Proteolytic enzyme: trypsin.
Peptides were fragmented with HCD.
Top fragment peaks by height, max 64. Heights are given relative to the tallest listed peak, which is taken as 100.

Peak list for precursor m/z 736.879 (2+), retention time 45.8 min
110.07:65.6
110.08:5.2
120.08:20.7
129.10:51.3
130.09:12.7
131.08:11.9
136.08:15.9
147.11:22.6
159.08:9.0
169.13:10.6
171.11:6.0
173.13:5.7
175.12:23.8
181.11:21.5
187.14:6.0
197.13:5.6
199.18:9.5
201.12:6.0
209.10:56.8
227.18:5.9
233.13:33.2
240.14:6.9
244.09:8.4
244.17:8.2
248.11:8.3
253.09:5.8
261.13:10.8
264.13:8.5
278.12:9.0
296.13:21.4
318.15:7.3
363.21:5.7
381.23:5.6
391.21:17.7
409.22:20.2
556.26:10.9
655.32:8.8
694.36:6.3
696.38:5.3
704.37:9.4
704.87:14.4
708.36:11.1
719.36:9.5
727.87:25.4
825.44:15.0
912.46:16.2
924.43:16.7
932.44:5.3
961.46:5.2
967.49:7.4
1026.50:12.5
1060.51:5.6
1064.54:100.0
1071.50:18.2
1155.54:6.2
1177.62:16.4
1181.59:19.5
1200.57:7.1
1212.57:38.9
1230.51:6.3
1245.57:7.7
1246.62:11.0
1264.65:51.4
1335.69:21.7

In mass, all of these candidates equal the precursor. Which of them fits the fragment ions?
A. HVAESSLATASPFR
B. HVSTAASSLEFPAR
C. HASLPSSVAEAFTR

The answer is C.

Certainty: confident
Fragment matches: imm(H) at 110.07, imm(F) at 120.08, internal AS-CO at 131.08, internal AS at 159.08, internal VA at 171.11, internal SL-CO at 173.13, y1 at 175.12, a2 at 181.11, internal SL at 201.12, b2 at 209.10, b3-H2O at 278.12, b3 at 296.13, a4 at 381.23, b4-H2O at 391.21, b4 at 409.22, y6 at 694.36, parent-H2O²⁺ at 727.87, y9 at 967.49, y10 at 1064.54, y11 at 1177.62, y12 at 1264.65, y13 at 1335.69